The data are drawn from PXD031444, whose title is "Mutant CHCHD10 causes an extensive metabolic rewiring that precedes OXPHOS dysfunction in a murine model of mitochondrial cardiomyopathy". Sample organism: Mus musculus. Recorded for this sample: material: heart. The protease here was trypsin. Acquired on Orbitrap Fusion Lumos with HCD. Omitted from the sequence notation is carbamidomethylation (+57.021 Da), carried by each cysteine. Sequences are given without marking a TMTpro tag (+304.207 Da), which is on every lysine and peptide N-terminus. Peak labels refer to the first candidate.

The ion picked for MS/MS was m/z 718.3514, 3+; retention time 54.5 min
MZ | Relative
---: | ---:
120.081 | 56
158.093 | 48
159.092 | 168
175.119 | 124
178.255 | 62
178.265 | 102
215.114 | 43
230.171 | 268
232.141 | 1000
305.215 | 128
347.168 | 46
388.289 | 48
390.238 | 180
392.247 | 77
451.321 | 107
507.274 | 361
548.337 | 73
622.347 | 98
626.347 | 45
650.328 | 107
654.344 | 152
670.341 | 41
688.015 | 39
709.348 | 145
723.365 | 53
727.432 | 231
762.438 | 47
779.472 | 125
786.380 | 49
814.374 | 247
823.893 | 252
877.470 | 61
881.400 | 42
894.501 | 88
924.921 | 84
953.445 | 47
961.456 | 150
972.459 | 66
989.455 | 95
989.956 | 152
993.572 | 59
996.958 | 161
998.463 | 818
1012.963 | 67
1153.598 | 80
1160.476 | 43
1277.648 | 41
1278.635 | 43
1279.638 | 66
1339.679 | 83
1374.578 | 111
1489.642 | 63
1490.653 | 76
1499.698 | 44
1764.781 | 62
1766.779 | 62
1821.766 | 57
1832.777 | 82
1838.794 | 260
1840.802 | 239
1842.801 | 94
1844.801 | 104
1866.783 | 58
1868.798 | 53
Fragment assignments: y1 +R (175.119), y2 +G (232.141), y3 +D (347.168), y4 +K (779.472), y4 2+ (390.238), y5 +D (894.501), y6 +V (993.572), y7 +C (1153.598), y8 +W (1339.679), y8 2+ (670.341), y9 +C (1499.698), y10 2+ +F (823.893), y11 2+ +D (881.400), b1 +S (392.247), b2 +D (507.274), b3 +F (654.344), b4 +C (814.374), b6 +WC (1160.476), b8 +VD (1374.578), b10 2+ +KD (961.456), y1-NH3 (158.093), y2-NH3 (215.114), y4-NH3 (762.438), y5-NH3 (877.470), a3 (626.347), a4 (786.380), int. DK (548.337), F immonium (120.081), W immonium (159.092), cleaved tag (305.215)
What it could be:
1. SDFCWCVDKDGR (prob. 99%)
Calculated mass: 2152.0327 Da | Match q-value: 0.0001 | Observed mass: 2152.032 Da | Order taken from the database: none